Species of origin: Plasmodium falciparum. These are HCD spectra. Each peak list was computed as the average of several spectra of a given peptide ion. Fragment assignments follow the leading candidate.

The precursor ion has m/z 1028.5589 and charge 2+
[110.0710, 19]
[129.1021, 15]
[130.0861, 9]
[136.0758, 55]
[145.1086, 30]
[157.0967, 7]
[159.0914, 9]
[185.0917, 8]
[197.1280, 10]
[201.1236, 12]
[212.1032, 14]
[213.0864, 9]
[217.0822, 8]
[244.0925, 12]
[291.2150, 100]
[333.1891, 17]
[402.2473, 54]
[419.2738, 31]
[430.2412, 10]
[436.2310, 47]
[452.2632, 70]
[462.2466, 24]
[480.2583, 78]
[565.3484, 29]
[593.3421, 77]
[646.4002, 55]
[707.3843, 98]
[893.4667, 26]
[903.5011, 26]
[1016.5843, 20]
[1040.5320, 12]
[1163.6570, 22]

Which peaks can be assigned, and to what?
  145.1086 whole tag
  159.0914 W immonium
  244.0925 internal EN
  291.2150 y1+
  333.1891 b2+
  402.2473 y2-NH3+
  419.2738 y2+
  452.2632 a3+
  462.2466 b3-H2O+
  480.2583 b3+
  565.3484 a4+
  593.3421 b4+
  646.4002 y4+
  707.3843 b5+
  893.4667 b6+
  903.5011 y6+
  1016.5843 y7+
  1040.5320 b7+
  1163.6570 y8+

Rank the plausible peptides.
[iTRAQ4plex]-STFINWFLQENIQK[iTRAQ4plex]
Confidence: confident